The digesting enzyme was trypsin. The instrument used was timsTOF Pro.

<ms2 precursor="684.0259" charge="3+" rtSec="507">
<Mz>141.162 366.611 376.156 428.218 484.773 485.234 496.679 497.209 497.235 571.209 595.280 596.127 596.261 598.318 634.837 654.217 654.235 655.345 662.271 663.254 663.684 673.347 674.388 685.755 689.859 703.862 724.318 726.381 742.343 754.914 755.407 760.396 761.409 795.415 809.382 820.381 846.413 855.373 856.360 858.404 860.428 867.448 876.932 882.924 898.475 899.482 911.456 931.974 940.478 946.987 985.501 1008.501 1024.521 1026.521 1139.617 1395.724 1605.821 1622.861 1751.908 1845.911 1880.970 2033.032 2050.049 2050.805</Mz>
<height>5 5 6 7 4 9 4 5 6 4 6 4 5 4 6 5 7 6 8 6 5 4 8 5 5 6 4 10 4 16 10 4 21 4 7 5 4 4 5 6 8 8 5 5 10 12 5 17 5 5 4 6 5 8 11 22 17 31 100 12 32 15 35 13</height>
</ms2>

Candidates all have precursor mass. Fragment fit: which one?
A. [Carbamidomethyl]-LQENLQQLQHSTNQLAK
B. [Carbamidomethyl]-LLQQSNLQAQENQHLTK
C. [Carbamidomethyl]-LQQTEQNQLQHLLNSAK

(A)
b and y ions that find a matching peak: 14 for A, 2 for B and 2 for C.

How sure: 85%
Identified fragments:
ion	m/z
y15	1751.91
y14	1622.86
y12	1395.72
y7	761.41
y16-17^2+	931.97
y14-17	1605.82
y13^2+	754.91
y10	1139.62
y8	898.48
QENL internal	485.23
b14^2+	860.43
y6	674.39
y15-18^2+	867.45
y9	1026.52
b3	428.22
b5	655.35
y16^2+	940.48
b7	911.46
y12-17^2+	689.86